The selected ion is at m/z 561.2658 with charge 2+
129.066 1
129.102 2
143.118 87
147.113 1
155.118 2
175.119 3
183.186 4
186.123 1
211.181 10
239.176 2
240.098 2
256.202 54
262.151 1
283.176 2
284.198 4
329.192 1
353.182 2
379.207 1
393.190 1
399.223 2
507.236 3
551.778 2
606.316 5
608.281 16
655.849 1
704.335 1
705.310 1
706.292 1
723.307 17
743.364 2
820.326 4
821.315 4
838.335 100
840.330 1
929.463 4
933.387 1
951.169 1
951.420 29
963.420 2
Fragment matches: 175.119 (y1) | 262.151 (y2) | 393.190 (y3) | 507.236 (y4) | 608.281 (y5) | 723.307 (y6) | 838.335 (y7) | 951.420 (y8) | 284.198 (b2) | 399.223 (b3) | 820.326 (y7-H2O) | 821.315 (y7-NH3) | 143.118 (a1) | 256.202 (a2)
Best candidate: [Carbamidomethyl]-LIDDTNMSR, strong
Modified residues: carbamidomethylation on the N-terminus; Molecular formula: C44H76N14O18S; Precursor mass error: -1.1 ppm; Share of listed intensity explained: 86%; Bonds covered: 8 of 8; Order not fixed by the main ion series: none

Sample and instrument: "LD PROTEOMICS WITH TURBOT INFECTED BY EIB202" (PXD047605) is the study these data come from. Species sampled: Scophthalmus maximus. Sample conditions: material: liver lipid droplets; time: 48 hours post-injection; treatment: PBS injection (control). Proteolytic enzyme: trypsin. The instrument was Q Exactive HF, and the fragmentation method was HCD.